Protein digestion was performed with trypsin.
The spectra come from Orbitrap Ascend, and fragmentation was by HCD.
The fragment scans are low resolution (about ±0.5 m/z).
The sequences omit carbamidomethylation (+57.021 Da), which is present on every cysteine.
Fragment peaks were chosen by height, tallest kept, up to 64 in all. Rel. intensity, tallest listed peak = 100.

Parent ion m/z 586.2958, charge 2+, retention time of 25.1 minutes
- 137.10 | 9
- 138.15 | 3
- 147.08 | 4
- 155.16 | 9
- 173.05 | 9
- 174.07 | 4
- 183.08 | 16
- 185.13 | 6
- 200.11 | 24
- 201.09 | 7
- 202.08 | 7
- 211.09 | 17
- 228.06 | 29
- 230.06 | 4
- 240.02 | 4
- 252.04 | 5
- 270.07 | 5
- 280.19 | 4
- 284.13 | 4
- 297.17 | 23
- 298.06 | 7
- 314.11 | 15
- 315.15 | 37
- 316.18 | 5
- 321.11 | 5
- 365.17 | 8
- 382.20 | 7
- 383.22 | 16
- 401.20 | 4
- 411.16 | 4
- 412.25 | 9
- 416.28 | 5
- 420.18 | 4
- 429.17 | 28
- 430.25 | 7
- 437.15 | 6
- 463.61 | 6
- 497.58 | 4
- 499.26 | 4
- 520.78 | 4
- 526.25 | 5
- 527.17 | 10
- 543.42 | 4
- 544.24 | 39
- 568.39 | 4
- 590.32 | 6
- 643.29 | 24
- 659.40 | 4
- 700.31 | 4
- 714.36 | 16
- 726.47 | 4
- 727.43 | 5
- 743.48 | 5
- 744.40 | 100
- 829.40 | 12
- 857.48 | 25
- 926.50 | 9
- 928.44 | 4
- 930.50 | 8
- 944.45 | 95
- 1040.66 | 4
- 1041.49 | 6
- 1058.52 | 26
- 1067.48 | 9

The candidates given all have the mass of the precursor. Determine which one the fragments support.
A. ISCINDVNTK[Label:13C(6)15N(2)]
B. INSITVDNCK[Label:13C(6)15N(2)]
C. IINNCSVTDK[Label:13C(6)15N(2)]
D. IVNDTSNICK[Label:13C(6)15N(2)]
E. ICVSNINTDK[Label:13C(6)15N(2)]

Best fit: B

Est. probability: 99%
Peaks accounted for: 744.40 [y6] | 944.45 [y8] | 544.24 [y4] | 315.15 [y2 or b3] | 228.06 [b2] | 429.17 [y3] | 1058.52 [y9] | 857.48 [y7 or b8] | 643.29 [y5] | 200.11 [a2] | 297.17 [b3-H2O or y2-H2O] | 211.09 [b2-NH3] | 829.40 [a8] | 527.17 [y4-NH3] | 926.50 [y8-H2O] | 155.16 [y1] | 137.10 [y1-H2O] | 412.25 [y3-NH3] | 430.25 [y3 M+1] | 1041.49 [y9-NH3] | 743.48 [b7] | 526.25 [y4-H2O]